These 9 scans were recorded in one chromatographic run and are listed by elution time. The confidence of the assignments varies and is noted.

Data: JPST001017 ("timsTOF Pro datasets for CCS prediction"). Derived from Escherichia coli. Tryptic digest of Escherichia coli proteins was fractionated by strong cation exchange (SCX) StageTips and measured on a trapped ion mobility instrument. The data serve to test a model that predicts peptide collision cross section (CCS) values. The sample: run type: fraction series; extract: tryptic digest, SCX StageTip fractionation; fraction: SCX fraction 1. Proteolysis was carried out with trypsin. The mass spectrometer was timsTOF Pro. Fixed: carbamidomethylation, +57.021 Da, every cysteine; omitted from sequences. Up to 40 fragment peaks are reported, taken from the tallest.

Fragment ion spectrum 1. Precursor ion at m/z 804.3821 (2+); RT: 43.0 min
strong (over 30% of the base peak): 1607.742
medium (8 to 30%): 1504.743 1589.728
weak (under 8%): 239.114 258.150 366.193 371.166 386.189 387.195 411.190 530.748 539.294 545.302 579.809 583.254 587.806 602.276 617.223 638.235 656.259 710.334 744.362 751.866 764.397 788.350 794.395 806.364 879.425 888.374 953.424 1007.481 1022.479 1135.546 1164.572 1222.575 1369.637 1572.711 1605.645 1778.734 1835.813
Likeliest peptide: THFSQQDNFSVAAR (0.90)
Matched intensity: 55%; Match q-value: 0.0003; Protein match: Tat proofreading chaperone DmsD (dmsD, P69854)
Explained peaks: b2 (239.11), b3 (386.19), b5-H2O (583.25), y7 (764.40), y8 (879.43), y9 (1007.48), y10 (1135.55), y11 (1222.58), y12 (1369.64), prec (1607.74)

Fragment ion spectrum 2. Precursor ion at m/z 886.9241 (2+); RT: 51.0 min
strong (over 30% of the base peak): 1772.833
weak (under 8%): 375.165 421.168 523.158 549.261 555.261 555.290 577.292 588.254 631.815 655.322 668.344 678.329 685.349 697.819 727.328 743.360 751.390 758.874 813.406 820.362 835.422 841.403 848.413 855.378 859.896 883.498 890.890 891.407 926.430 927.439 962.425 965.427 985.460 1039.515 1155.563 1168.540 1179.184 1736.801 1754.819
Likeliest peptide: EQYLAELAQHEQEGK (0.90)
Matched intensity: 70%; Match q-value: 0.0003; Protein match: Uncharacterized protein YeaO (yeaO, P76243)
Explained peaks: b3 (421.17), b5-NH3 (588.25), y12-NH3²⁺ (668.34), y6 (727.33), y14-H2O²⁺ (813.41), y7 (855.38), y8 (926.43), y9 (1039.52), y10 (1168.54), prec (1772.83)

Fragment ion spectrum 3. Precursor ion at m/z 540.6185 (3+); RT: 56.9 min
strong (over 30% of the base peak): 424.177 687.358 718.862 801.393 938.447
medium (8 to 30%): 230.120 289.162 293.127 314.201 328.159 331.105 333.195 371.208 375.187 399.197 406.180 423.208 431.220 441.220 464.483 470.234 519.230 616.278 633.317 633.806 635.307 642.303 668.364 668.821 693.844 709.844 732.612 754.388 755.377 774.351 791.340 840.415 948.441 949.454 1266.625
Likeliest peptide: LAVANNVHNFVEHR (0.90)
Matched intensity: 40%; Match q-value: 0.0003; Protein match: Lipoprotein NlpI (nlpI, P0AFB3)
Explained peaks: int NNV (328.16), int VANN (399.20), y3-H2O (423.21), y3 (441.22), y10²⁺ (633.32), y11²⁺ (668.82), y5 (687.36), y12-NH3²⁺ (709.84), y6 (801.39), y7 (938.45)

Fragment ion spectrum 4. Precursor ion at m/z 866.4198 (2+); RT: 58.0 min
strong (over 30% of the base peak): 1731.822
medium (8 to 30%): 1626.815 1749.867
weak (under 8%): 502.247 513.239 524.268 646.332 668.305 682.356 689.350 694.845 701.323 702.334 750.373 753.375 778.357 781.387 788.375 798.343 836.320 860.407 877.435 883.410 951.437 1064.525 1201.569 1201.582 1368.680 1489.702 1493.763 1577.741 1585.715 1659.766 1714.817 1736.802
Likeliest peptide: GVSTWHLNSPEEFTK (0.90)
Matched intensity: 67%; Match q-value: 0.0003; Protein match: Hydrogenase-2 large chain (hybC, P0ACE1)
Explained peaks: b5-H2O (513.24), y4 (524.27), b6 (668.31), y6 (750.37), b7 (781.39), y13²⁺ (788.38), b8-H2O (877.44), y8 (951.44), y9 (1064.53), y10 (1201.58), b14 (1585.72), prec (1731.82)

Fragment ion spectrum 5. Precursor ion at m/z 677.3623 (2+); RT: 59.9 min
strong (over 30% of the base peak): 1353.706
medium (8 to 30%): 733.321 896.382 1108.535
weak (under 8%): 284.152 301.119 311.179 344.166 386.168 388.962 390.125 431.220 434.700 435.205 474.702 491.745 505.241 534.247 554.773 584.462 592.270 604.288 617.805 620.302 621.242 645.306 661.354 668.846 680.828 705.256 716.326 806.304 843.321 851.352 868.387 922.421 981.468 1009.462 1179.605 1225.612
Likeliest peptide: RDGGFAEYIVVK (0.90)
Matched intensity: 69%; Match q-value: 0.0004; Protein match: Galactitol 1-phosphate 5-dehydrogenase (gatD, P0A9S4)
Explained peaks: b4 (386.17), b9²⁺ (505.24), b10²⁺ (554.77), b6 (604.29), prec-NH3²⁺ (668.85), b7 (733.32), a8 (868.39), b8 (896.38), a9 (981.47), b9 (1009.46), b10 (1108.54), y11-H2O (1179.61), prec (1353.71)

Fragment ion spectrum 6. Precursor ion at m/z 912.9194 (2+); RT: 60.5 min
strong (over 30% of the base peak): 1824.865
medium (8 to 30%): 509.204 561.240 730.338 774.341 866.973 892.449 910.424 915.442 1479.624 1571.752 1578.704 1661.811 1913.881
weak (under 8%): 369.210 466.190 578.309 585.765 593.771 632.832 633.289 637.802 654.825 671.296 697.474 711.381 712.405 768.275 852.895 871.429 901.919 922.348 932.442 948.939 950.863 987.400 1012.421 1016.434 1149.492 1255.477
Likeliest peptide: AAAM[+15.9949]NPTLEDTGYQVEV (0.60)
Explained peaks: y8 (910.42), b9 (915.44), b10-H2O (1012.42), b14 (1479.62), b15 (1578.70)

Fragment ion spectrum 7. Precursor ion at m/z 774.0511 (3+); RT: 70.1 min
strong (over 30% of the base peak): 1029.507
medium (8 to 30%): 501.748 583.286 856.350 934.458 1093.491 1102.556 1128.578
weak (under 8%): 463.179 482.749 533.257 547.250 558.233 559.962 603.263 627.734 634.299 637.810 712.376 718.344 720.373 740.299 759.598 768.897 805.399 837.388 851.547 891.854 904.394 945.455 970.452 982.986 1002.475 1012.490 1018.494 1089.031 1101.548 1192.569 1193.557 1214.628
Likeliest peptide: DGKIDLYQCVVPTTWNASPR (0.60)
Explained peaks: b9²⁺ (547.25), b11-NH3²⁺ (637.81), b7 (805.40), y16-NH3²⁺ (945.46), y9-NH3 (1012.49), y9 (1029.51), b9 (1093.49), y10 (1128.58), b10 (1192.57)

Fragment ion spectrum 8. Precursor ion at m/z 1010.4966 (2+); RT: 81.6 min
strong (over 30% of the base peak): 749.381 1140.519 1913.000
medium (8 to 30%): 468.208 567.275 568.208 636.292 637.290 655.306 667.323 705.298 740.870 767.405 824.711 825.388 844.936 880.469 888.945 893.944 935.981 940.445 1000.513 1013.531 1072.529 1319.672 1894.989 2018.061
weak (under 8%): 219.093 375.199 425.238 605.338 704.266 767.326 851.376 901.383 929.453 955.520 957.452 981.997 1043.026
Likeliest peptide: [-17.0265]-QIGADVSLIGEEESSIYAR (0.60)
Explained peaks: b5 (468.21), b6 (567.28), b7-H2O (636.29), b7-NH3 (637.29), b8-H2O (749.38), b8 (767.41), y15-H2O²⁺ (825.39), b9 (880.47), y10 (1140.52)

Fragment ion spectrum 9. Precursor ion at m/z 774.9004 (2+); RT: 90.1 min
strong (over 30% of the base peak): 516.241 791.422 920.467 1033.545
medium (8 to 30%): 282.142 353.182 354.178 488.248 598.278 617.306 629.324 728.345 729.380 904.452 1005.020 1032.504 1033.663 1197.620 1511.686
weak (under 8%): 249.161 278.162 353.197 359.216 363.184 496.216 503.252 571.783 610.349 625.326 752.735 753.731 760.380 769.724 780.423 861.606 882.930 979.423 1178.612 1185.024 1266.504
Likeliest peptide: [-17.0265]-QAVAYLEPFIEASK (0.90)
Matched intensity: 57%; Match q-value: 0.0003; Protein match: Methionine synthase (metH, P13009)
Explained peaks: b3 (282.14), b4 (353.18), a5 (488.25), b5 (516.24), y11-H2O²⁺ (625.33), b6 (629.32), y7 (791.42), y8 (920.47), y9 (1033.55), y10-H2O (1178.61)